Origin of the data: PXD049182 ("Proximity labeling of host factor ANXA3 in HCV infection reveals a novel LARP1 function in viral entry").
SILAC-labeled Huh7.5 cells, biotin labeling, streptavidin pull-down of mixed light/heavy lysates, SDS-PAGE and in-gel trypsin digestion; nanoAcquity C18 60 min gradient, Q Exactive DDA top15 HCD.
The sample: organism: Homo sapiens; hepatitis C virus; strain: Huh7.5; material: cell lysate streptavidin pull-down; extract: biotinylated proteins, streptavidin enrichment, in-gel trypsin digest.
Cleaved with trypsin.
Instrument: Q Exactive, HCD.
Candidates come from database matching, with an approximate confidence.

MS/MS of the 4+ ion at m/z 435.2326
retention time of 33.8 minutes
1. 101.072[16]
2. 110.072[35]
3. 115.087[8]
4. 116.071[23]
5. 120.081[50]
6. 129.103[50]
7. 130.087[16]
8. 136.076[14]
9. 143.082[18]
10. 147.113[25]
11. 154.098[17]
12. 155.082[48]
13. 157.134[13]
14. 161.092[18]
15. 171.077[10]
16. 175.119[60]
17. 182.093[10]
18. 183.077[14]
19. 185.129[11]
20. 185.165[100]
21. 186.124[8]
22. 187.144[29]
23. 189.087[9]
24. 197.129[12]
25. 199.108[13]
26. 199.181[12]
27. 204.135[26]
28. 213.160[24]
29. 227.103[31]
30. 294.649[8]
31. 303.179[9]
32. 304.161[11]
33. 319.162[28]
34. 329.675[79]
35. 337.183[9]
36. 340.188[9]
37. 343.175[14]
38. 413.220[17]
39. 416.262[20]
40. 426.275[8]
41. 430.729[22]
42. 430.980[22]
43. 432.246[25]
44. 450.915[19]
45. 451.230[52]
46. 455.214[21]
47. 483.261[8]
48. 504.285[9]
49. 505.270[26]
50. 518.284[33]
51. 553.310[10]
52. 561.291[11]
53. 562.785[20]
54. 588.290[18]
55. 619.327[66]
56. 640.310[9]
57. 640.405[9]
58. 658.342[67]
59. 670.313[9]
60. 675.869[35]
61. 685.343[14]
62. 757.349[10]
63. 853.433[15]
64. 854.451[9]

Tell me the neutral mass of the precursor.
Mass (neutral) 1736.901 Da, computed as (m/z − 1.00728) × 4.

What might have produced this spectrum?
QASTLIDRPAPHFER
Conf.: very strong

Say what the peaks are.
mz,ion
101.072,a1
110.072,imm. H
120.081,imm. F
161.092,internal ST-CO
171.077,internal ST-H2O
175.119,y1
182.093,b2-H2O
183.077,b2-NH3
189.087,internal ST
294.649,y4^2
304.161,y2
337.183,y8^3
343.175,y5^2
413.220,y10^3
430.729,precursor-H2O^4
430.980,precursor-NH3^4
450.915,y11^3
451.230,y3
483.261,b5-H2O
505.270,y8^2
518.284,b10-H2O^2
562.785,y9^2
588.290,y4
619.327,y10^2
675.869,y11^2
685.343,y5
853.433,y7

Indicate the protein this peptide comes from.
Band 4.1-like protein 2 (EPB41L2, O43491, Homo sapiens), residues 527 to 541.

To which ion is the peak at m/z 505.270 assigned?
Ion: y8^2. m/z: 505.270. Corresponds to the last 8 residues (RPAPHFER), charge 2+.

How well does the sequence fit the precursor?
The calculated m/z equals 435.2312; accordingly, the error equals +3.1 ppm.

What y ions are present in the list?
y1, y2, y3, y4, y5, y7, y8, y9, y10 and y11.